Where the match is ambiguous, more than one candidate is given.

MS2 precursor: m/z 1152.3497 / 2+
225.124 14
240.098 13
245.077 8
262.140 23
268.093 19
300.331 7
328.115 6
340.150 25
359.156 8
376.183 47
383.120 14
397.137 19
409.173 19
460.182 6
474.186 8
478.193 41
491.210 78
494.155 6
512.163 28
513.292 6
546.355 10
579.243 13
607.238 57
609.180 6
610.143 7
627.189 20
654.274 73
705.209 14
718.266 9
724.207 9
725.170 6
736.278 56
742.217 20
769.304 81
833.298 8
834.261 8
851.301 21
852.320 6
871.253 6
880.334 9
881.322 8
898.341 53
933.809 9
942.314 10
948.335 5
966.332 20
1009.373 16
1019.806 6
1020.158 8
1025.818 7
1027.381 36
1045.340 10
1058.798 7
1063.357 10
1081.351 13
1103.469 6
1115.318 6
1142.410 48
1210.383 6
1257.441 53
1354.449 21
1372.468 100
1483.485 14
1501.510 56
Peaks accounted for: {"262.140": "y2", "376.183": "y3", "491.210": "y4", "654.274": "y5", "769.304": "y6", "898.341": "y7", "1027.381": "y8", "1142.410": "y9", "1257.441": "y10", "1372.468": "y11", "1501.510": "y12", "225.124": "b2", "340.150": "b3", "359.156": "y3-17", "474.186": "y4-17", "880.334": "y7-18", "881.322": "y7-17", "1009.373": "y8-18", "1354.449": "y11-18", "409.173": "b4-98", "705.209": "b6-98", "834.261": "b7-98", "245.077": "int. ED"}
Likeliest peptide: (pyro)-QIDS(ph)S(ph)EEDDDEEDYDNDK, 0.99
Molecular formula: C84H120N20O52P2; Calculated mass: 2302.6836 Da; Mass error: +0.6 ppm; Intensity explained: 59%; Bonds covered: 13 of 17; Source protein: Chromodomain-helicase-DNA-binding protein 1 (CHD1, O14646); Protein positions: 212-229; Precursor neutral mass: 2302.685 Da; Order taken from the database: Q1-I2, S4-E6, D17-K18

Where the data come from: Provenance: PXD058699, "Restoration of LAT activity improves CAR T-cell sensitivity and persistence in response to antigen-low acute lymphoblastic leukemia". Organism(s): Homo sapiens. Enzymatic digestion was performed using trypsin. Note that the instrument was Q Exactive HF-X. Peaks come from MaxQuant's processed lists, in which most multiply charged fragments are given as 1+.